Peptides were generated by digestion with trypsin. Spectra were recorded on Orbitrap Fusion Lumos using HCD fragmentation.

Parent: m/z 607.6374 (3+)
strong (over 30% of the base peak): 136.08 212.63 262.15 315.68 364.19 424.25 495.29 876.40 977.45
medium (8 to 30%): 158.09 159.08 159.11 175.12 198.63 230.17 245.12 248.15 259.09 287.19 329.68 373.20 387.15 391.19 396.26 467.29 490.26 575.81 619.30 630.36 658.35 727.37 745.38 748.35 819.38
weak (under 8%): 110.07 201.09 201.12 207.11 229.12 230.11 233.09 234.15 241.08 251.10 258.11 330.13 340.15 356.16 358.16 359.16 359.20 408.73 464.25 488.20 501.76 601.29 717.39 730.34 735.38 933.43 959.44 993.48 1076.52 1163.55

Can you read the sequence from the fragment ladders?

Precursor m/z 607.6374, charge 3+, neutral mass 1819.890 Da.

From a start of water plus a proton (19.018), the y ions read from the C-terminal end:
y1 175.12: +156.10 = R
y2 262.15: +87.03 = S
y3 391.19: +129.04 = E
y4 490.26: +99.07 = V
y5 619.30: +129.04 = E
y6 748.35: +129.05 = E
y7 819.38: +71.03 = A
y8 876.40: +57.02 = G
y9 977.45: +101.05 = T
y10 1076.52: +99.07 = V
y11 1163.55: +87.03 = S
Last y ion to whole peptide (MH+): 657.35 = a gap of unknown composition

b ladder, read from the N-terminal end, beginning with a proton (1.007):
b1 287.19: +286.18 = G with the terminal +229.16
b2 424.25: +137.06 = H
b3 495.29: +71.04 = A
b4 658.35: +163.06 = Y
b5 745.38: +87.03 = S

This spectrum was matched to [TMT6plex]-GHAYSVTGAEEVESR, which has a computed mass of 1819.890 Da.

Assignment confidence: 99%
Annotated peaks:
- y1, 175.12
- y2, 262.15
- y3, 391.19
- y4, 490.26
- y5, 619.30
- y6, 748.35
- y7, 819.38
- y8, 876.40
- y9, 977.45
- y10, 1076.52
- y11, 1163.55
- b1, 287.19
- b2, 424.25
- b2^2+, 212.63
- b3, 495.29
- b3^2+, 248.15
- b4, 658.35
- b4^2+, 329.68
- b5, 745.38
- b5^2+, 373.20
- b8^2+, 501.76
- y1-17, 158.09
- y2-17, 245.12
- y5-18, 601.29
- y6-18, 730.34
- y9-18, 959.44
- b5-18, 727.37
- b5-18^2+, 364.19
- b7-18^2+, 464.25
- a2, 396.26
- a3, 467.29
- a4, 630.36
- a5, 717.39
- int(TG), 159.08
- int(AE), 201.09
- int(VT), 201.12
- int(EV), 229.12
- int(TGA), 230.11
- int(YS-18), 233.09
- int(EE-18), 241.08
- int(YS), 251.10
- int(GAE), 258.11
- int(EE), 259.09
- int(AEE), 330.13
- int(EEV-18), 340.15
- int(EEV), 358.16
- int(TGAE), 359.16
- int(GAEE), 387.15
- immonium H, 110.07
- immonium Y, 136.08
- intact tag, 230.17